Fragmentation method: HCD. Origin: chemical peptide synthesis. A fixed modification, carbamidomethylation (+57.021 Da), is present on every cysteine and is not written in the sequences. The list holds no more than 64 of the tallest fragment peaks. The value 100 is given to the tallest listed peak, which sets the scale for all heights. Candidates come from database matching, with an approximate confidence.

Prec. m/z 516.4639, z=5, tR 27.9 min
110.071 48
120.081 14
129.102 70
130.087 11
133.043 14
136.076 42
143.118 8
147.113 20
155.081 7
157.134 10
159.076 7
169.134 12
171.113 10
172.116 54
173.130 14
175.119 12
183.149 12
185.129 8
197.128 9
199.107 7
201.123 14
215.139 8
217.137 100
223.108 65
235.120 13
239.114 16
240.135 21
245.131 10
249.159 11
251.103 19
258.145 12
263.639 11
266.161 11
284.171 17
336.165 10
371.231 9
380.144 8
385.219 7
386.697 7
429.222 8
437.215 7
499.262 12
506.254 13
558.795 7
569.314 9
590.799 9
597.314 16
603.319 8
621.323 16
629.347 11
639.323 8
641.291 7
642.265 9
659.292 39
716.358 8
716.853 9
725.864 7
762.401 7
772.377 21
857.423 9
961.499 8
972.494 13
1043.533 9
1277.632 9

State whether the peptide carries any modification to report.
No, none.

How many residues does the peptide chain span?
Number of residues: 22.

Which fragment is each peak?
147.113,y_1
284.171,y_2
385.219,y_3
499.262,y_4
659.292,y_5
772.377,y_6
972.494,y_8
1043.533,y_9
590.799,y_10^2
1277.632,y_11
639.323,y_11^2
857.423,y_15^2
245.131,b_2
129.102,y_1-H2O
130.087,y_1-NH3
266.161,y_2-H2O
642.265,y_5-NH3
217.137,a_2
336.165,internal-PTH
371.231,internal-EKL
380.144,internal-SYE
437.215,internal-PTHT
110.071,H immonium
133.043,C(cam) immonium
136.076,Y immonium

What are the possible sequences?
MISYEKLPTHTPHASLICNTHK
P(correct): 99%

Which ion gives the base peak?
For m/z 217.137, the assignment is a_2: the first 2 residues (MI), charge 1+, minus CO.

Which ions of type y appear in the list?
y1, y2, y3, y4, y5, y6, y8, y9, y10, y11 and y15.

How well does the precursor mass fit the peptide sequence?
We calculate m/z 516.4639, so the error is 0.0 ppm.